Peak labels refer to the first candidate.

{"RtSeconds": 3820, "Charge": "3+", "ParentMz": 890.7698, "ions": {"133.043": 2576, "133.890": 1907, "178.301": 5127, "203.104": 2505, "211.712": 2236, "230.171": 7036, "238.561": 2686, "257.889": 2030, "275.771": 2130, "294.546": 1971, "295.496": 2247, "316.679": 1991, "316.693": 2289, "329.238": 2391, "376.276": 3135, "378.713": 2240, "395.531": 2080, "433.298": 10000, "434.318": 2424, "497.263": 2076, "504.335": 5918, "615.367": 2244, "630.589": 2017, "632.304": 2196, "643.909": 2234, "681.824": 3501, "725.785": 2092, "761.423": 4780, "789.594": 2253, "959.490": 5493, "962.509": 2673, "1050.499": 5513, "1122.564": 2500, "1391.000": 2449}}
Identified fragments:
376.276: y1
433.298: y2
504.335: y3
962.509: y7
329.238: b1
761.423: b5
1050.499: b7
615.367: y4-NH3
133.043: immonium C(cam)
230.171: cleaved tag
First choice: [TMT6plex]-VETTTEC[Carbamidomethyl]VQTDSQTDNQAGK[TMT6plex]
ID confidence: 0.90
PTMs: a TMT 6/10/11-plex tag on the N-terminus, carbamidomethylation on C7 and a TMT 6/10/11-plex tag on K20
Formula: C102[13C]8H182N28[15N]2O44S
Calculated mass: 2669.2856 Da
Precursor mass error: +0.7 ppm
Matched intensity: 43%
Protein: High affinity cAMP-specific and IBMX-insensitive 3',5'-cyclic phosphodiesterase 8A (Pde8a, O88502)
Taxon: Mus musculus
Order taken from the database: E2-T5, E6-C7, V8-Q13, T14-Q17

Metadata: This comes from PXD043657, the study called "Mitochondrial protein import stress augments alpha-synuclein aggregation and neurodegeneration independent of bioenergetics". Source species: Mus musculus. Recorded for this sample: material: spinal cord, Triton X-100 insoluble fraction; extract: 0.5% Triton X-100 insoluble fraction. The enzyme used for digestion was trypsin. Mass spectrometer used: Orbitrap Fusion Lumos.